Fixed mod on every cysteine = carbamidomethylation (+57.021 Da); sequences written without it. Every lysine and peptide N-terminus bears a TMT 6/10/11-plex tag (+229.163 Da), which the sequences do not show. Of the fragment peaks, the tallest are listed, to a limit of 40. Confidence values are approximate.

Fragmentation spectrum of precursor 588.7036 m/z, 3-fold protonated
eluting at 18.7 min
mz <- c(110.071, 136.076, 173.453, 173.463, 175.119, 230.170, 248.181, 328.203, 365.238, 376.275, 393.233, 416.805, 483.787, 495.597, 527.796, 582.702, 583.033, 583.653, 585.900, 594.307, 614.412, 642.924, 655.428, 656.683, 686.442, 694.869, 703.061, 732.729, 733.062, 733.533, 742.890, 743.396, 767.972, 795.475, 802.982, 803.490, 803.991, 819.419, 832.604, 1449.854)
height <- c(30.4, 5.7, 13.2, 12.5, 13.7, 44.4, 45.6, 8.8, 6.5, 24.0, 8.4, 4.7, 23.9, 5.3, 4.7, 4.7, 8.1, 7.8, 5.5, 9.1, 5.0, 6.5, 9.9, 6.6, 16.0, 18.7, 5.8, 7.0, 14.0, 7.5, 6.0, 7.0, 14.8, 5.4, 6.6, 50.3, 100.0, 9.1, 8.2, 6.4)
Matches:
1. YSGGPQIVKK [confident]
Chemical formula: C73[13C]12H141N16[15N]3O20
Monoisotopic mass: 1763.0914 Da
Precursor error: -1.4 ppm
Precursor neutral mass: 1763.089 Da
Fragment matches:
376.275  y1
733.533  y2
832.604  y3
416.805  y3++
585.900  y6++
614.412  y7++
642.924  y8++
686.442  y9++
393.233  b1
594.307  b4
819.419  b6
365.238  a1
582.702  precursor-H2O+++
583.033  precursor-NH3+++
136.076  Y immonium
230.170  intact tag

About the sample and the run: The sample analysed here came from Homo sapiens. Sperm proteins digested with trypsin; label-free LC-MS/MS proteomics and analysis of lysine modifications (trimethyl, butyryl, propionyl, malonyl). Recorded for this sample: material: sperm from semen; clinical group: normal. Digestion was done with trypsin. MS2 spectra: HCD, acquired on Orbitrap Fusion.